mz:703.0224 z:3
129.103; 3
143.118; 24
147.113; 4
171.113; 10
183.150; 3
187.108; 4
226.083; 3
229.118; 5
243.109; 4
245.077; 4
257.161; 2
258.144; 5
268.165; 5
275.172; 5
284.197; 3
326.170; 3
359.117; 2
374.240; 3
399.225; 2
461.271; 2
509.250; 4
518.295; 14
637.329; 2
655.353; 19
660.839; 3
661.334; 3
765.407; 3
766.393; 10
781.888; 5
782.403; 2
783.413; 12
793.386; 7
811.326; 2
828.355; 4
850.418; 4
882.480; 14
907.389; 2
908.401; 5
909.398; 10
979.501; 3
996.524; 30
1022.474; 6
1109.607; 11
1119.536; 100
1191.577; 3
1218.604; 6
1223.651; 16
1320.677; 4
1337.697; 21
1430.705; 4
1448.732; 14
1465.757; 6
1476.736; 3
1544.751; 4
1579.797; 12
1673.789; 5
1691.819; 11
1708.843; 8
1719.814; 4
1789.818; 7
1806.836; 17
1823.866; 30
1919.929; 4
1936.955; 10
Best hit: GLIDENQNNLNVQHGSVQK
Probability correct: 0.99
Also possible: nothing close
Mass error: -0.0 ppm
Matched intensity: 64%
Backbone bonds with an ion: 17 of 18
Organism: Trichoplusia ni
Fragment annotation:
129.103	y1-H2O
143.118	a2
147.113	y1
171.113	b2
187.108	internal SV
229.118	internal ID
243.109	internal NQ
245.077	internal DE
257.161	y2-H2O
258.144	y2-NH3
275.172	y2
284.197	b3
359.117	internal DEN
374.240	y3
399.225	b4
461.271	y4
518.295	y5
655.353	y6
660.839	y12-NH3++
765.407	y7-H2O
766.393	y7-NH3
781.888	y14-NH3++
783.413	y7
882.480	y8
979.501	y9-NH3
996.524	y9
1109.607	y10
1223.651	y11
1320.677	y12-NH3
1337.697	y12
1448.732	y13-NH3
1465.757	y13
1579.797	y14
1691.819	y15-NH3
1708.843	y15
1806.836	y16-NH3
1823.866	y16
1919.929	y17-NH3
1936.955	y17

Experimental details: Species listed for the study: Spodoptera frugiperda and Trichoplusia ni. Experimental condition: strain: High Five; material: cells; extract: tryptic peptides, high pH reversed-phase prefractionated; method: MaxQuant Andromeda peak list, HCD FTMS. The peptides come from proteins digested with trypsin. Fragment peaks have been charge-reduced to 1+ wherever their charge could be determined.